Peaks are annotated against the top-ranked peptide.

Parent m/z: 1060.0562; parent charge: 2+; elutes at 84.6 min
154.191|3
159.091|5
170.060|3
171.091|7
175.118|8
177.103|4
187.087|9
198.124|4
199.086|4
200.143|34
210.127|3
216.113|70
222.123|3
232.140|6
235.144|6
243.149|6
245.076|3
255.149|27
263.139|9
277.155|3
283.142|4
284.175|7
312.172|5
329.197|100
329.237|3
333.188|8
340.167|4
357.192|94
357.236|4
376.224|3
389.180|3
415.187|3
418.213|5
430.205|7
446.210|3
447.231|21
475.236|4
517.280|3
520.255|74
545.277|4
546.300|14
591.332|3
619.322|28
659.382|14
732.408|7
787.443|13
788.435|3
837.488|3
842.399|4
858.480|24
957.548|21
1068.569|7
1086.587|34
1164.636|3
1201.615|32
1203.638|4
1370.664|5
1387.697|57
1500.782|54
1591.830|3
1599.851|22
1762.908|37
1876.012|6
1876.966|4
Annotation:
m/z 159.091: imm(W)
m/z 175.118: y1
m/z 216.113: a1
m/z 232.140: y2
m/z 235.144: int(YV-CO)
m/z 245.076: int(DE)
m/z 263.139: int(YV)
m/z 277.155: int(LY)
m/z 329.197: a2
m/z 333.188: y3
m/z 357.192: b2
m/z 376.224: int(LYV)
m/z 430.205: y4-NH3
m/z 447.231: y4
m/z 520.255: b3
m/z 546.300: y5
m/z 591.332: a4
m/z 619.322: b4
m/z 659.382: y6
m/z 732.408: b5
m/z 787.443: y7
m/z 858.480: y8
m/z 957.548: y9
m/z 1086.587: y10
m/z 1201.615: y11
m/z 1370.664: y12-NH3
m/z 1387.697: y12
m/z 1500.782: y13
m/z 1599.851: y14
m/z 1762.908: y15
Hits:
1. (+57.02)-WLYVLWDEVAQLVNTGR: moderate

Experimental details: The material is from Escherichia coli. The proteins had been digested by trypsin. Instrument: Q Exactive; fragmentation: HCD.